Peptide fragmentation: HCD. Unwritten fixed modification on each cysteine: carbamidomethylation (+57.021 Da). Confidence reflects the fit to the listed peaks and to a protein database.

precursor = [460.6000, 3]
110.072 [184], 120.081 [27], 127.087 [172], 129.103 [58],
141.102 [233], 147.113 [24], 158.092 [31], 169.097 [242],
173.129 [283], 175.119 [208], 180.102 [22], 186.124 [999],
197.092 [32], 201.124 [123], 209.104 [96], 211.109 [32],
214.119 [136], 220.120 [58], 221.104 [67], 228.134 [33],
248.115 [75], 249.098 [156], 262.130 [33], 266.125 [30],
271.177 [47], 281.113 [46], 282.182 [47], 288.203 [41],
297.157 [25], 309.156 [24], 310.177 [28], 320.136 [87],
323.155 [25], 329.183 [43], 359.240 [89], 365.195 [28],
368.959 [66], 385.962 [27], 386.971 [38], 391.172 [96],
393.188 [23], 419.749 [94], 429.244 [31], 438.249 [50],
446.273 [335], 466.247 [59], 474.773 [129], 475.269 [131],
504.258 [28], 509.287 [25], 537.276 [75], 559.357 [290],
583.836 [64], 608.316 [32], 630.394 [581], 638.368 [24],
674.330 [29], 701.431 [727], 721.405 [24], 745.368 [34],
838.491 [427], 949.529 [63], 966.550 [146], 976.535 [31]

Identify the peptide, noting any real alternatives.
NVTVQHAALSALR
Match confidence: 90%
Next best: -

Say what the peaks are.
175.119,y1 +R
288.203,y2 +L
359.240,y3 +A
446.273,y4 +S
559.357,y5 +L
630.394,y6 +A
701.431,y7 +A
838.491,y8 +H
419.749,y8²⁺
966.550,y9 +Q
583.836,y11²⁺ +TV
214.119,b2 +NV
158.092,y1-NH3
271.177,y2-NH3
429.244,y4-NH3
949.529,y9-NH3
474.773,y9-H2O²⁺
475.269,y9-NH3²⁺
197.092,b2-NH3
297.157,b3-H2O
186.124,a2
173.129,int VT-CO
201.124,int VT
209.104,int HA
228.134,int VQ
266.125,int QH
329.183,int TVQ
365.195,int VQH
110.072,H immonium

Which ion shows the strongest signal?
The m/z 186.124 peak is a2, meaning the first 2 residues (NV), charge 1+, minus CO.

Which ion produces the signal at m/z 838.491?
Ion y8 is the peak at m/z 838.491: the last 8 residues (HAALSALR), charge 1+.

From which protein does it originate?
Rap1 GTPase-GDP dissociation stimulator 1 (RAP1GDS1, P52306), residues 374 to 386.